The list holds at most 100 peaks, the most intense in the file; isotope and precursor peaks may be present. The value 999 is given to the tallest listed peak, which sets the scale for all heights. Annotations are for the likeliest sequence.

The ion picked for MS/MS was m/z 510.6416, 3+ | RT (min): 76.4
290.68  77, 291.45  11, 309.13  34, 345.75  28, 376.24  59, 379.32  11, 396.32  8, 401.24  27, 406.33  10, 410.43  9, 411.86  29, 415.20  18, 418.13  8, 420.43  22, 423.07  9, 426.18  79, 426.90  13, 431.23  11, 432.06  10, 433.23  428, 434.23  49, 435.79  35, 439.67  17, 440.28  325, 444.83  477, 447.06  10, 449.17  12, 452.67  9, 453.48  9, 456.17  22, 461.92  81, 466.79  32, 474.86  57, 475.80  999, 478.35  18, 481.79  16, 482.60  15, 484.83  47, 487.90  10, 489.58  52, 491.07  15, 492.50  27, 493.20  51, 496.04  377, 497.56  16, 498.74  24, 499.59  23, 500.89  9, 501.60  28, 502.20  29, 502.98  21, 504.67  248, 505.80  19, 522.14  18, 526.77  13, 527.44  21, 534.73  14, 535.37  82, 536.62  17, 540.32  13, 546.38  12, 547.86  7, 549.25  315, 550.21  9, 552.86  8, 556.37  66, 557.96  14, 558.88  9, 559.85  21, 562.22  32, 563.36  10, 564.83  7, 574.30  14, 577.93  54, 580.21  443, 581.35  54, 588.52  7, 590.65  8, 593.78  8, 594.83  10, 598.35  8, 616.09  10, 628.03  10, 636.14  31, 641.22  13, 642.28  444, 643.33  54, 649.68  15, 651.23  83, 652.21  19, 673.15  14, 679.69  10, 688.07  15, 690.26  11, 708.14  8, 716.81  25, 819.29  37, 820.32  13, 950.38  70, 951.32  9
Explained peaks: 376.24 [y1] | 433.23 [y2] | 580.21 [y3] | 651.23 [y4] | 444.83 [y7^2] | 502.20 [y8^2] | 456.17 [b2] | 527.44 [b3] | 642.28 [b4] | 440.28 [b7^2] | 950.38 [b8] | 475.80 [b8^2] | 549.25 [b9^2] | 562.22 [y3-H2O] | 504.67 [prec-H2O^3] | 434.23 [y2 M+1] | 563.36 [y3-H2O M+1] | 581.35 [y3 M+1] | 643.33 [b4 M+1] | 652.21 [y4 M+1] | 951.32 [b8 M+1]
Rank 1: [+229.1629]-LLADPT[-18.0106]GAFGK[+229.1629], 0.80

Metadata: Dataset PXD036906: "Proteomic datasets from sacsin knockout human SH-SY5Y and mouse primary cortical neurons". This sample is of Mus musculus origin. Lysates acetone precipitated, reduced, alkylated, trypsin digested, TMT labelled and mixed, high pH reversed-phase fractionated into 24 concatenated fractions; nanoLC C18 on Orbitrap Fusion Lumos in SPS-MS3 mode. Proteins were digested with trypsin. Fragmentation used: CID. Low-resolution MS/MS; allow 0.5 m/z on fragment masses.